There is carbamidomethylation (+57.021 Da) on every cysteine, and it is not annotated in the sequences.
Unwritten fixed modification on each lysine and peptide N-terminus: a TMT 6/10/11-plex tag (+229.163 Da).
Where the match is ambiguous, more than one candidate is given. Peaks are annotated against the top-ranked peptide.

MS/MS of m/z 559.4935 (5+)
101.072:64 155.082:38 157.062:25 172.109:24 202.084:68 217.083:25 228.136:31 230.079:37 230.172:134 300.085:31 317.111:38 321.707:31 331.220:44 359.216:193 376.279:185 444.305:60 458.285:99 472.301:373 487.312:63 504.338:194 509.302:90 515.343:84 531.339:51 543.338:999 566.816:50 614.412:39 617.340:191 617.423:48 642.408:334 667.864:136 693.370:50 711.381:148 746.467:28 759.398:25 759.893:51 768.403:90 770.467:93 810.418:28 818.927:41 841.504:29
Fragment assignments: 376.279 [y1 +K], 504.338 [y2 +Q], 617.423 [y3 +I], 746.467 [y4 +E], 509.302 [y6(2+) +RD], 566.816 [y7(2+) +D], 617.340 [y8(2+) +T], 667.864 [y9(2+) +T], 711.381 [y10(2+) +S], 768.403 [y11(2+) +N], 818.927 [y12(2+) +T], 359.216 [b1 +E], 472.301 [b2 +L], 543.338 [b3 +A], 642.408 [b4 +V], 770.467 [b5 +Q], 841.504 [b6 +A], 487.312 [y2-NH3], 759.398 [y11-H2O(2+)], 759.893 [y11-NH3(2+)], 810.418 [y12-NH3(2+)], 331.220 [a1], 444.305 [a2], 515.343 [a3], 614.412 [a4], 202.084 [SN internal], 217.083 [DT internal], 228.136 [VQ internal], 230.079 [ND internal], 317.111 [SND internal], 101.072 [imm(Q)], 230.172 [tag ion]
Leading candidate: ELAVQASNDTNSTTDRDEIQK
Probability correct: 0.99
Calculated monoisotopic mass: 2792.4194 Da
Bonds covered: 17 of 20
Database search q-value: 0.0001
Order taken from the database: S7-D9, R16-D17

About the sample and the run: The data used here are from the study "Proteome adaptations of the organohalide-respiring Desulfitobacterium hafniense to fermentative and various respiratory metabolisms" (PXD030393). Taxonomy: Desulfitobacterium hafniense DCB-2. Recorded for this sample: strain: DCB-2; material: cells; extract: OFF-Gel peptide fraction; fraction: 01. Proteins were proteolysed with trypsin. Which instrument and fragmentation? Orbitrap Fusion Lumos and HCD.